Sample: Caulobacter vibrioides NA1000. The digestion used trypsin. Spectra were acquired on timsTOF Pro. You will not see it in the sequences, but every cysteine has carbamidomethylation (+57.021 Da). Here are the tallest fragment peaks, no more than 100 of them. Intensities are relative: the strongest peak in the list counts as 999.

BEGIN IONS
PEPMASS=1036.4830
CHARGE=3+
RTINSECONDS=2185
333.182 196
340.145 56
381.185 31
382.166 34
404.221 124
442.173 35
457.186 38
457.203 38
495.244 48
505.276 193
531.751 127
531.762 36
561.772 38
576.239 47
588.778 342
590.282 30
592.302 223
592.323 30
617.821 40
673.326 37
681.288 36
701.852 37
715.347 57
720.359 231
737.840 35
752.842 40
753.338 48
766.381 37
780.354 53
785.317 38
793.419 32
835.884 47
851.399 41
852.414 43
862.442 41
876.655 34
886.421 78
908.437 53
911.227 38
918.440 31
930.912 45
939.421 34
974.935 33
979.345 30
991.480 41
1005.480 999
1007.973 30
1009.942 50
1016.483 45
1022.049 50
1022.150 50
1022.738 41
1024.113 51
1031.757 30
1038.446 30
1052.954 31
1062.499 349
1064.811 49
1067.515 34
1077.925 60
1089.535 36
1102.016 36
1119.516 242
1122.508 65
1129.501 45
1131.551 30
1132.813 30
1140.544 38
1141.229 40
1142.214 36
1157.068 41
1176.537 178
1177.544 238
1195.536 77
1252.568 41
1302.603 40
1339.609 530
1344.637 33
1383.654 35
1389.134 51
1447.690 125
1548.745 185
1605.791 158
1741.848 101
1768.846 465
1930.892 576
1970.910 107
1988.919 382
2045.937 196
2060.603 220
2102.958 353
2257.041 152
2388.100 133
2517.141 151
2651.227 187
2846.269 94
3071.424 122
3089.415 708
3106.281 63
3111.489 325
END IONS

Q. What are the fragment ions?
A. y3 +ASR at 333.182, y4 +A at 404.221, y5 +T at 505.276, y6 +S at 592.302, y7 +Q at 720.359, y8 +M at 851.399, y9 +G at 908.437, y10 +P at 1005.480, y11 +G at 1062.499, y11^2+ at 531.751, y12 +G at 1119.516, y13 +G at 1176.537, y13^2+ at 588.778, y14 +Y at 1339.609, y16^2+ +GY at 780.354, y21^2+ at 1009.942, y27 at 2651.227, b14 at 1447.690, b15 +T at 1548.745, b16 +G at 1605.791, b17 +Y at 1768.846, b19 +YG at 1988.919, b20 +G at 2045.937, b21 +G at 2102.958, b23 +PG at 2257.041, b24 +M at 2388.100, b29 at 2846.269, b14-18^2+ at 715.347, b19-18 at 1970.910, y13 13C at 1177.544

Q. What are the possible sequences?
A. VDELPIAHVDAASETGYYGGGPGMQSTAASR [firm]

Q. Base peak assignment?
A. The ion y10 gives the peak at m/z 1005.480; it corresponds to the last 10 residues (PGMQSTAASR), charge 1+.

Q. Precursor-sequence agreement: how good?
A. Taking 1036.4840 as the calculated m/z, the error equals -1.0 ppm.

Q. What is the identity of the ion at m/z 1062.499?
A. The peak at m/z 1062.499 comes from y11, that is, the last 11 residues (GPGMQSTAASR), charge 1+.

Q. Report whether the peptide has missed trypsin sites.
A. No.